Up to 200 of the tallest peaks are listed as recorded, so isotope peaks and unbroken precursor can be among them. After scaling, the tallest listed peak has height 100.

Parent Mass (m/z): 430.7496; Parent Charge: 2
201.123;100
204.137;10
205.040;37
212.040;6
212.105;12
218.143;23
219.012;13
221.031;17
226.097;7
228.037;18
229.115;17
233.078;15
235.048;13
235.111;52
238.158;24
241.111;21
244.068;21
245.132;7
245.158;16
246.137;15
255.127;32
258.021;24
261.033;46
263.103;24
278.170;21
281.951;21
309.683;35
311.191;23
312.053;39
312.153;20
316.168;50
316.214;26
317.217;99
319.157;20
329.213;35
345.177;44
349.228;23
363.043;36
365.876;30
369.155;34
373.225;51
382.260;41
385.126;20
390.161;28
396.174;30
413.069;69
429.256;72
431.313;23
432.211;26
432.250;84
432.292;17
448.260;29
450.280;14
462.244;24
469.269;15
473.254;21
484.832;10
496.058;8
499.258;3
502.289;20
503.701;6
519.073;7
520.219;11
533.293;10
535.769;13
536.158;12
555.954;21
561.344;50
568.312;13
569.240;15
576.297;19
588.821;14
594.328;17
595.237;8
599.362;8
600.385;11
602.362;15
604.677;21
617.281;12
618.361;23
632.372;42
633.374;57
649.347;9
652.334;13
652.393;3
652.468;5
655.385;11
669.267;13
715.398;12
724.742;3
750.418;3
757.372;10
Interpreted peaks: 204.137 = y2 +GK, 317.217 = y3 +L, 448.260 = y4 +M, 561.344 = y5 +L, 632.372 = y6 +A, 229.115 = b2 +DL, 201.123 = a2
Interpretation: DLALMLGK (98%)
Mods: none
Theoretical neutral mass: 859.4837 Da
Precursor mass error: +1.1 ppm
Share of listed intensity explained: 16%
Bond coverage: 5 of 7
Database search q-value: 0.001
Protein match: Isocitrate dehydrogenase [NADP] (IDP3, P53982)
Taxon: Saccharomyces cerevisiae
Measured neutral mass: 859.485 Da
Order not shown by the fragments: D1-L2, G7-K8

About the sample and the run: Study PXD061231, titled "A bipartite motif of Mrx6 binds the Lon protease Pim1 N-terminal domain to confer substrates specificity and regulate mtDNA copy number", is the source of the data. Organism(s): Saccharomyces cerevisiae. Recorded for this sample: material: mitochondria. Digestion was done with trypsin. The mass spectrometer was impact II. These are deconvoluted peaks, so an ion of higher charge, the precursor included, can appear at its 1+ m/z.